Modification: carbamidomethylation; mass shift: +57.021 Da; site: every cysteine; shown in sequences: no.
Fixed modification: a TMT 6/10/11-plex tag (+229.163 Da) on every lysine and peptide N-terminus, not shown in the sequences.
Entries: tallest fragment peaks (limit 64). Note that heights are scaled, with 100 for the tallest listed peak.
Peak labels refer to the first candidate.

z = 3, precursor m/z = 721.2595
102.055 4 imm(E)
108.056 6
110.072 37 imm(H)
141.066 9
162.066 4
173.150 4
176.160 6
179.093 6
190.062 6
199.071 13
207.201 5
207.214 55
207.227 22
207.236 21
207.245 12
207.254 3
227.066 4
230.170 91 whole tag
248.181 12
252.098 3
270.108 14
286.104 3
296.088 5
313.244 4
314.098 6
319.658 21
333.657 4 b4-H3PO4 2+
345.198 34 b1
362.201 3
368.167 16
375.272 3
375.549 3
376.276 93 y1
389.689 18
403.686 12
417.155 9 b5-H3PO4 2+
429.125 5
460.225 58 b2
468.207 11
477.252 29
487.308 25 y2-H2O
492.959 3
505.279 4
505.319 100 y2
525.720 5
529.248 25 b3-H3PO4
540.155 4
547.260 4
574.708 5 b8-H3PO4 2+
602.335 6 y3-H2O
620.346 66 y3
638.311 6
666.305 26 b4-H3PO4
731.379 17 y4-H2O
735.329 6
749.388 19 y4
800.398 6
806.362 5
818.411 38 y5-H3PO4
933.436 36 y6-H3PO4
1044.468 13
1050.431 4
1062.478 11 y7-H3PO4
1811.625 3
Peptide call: DDS[Phospho]HS[Phospho]AEDS[Phospho]EDEK, near certain
Chemical formula: C71[13C]8H125N18[15N]2O44P3; Monoisotopic mass: 2160.7580 Da; Precursor mass error: -0.6 ppm; Matched intensity: 63%; Bond coverage: 6 of 12; Species: Homo sapiens; Measured neutral mass: 2160.757 Da; Stretches of unproven order: S3-S9

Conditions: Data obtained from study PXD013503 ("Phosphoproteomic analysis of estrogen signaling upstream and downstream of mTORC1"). The analysed material came from Homo sapiens. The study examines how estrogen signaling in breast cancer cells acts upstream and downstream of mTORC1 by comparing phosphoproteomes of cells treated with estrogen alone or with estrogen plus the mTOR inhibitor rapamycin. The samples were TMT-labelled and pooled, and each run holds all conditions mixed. Conditions of this sample: strain: MCF-7; material: cells; mixed conditions: estrogen; estrogen plus rapamycin. The measurements were made on Q Exactive.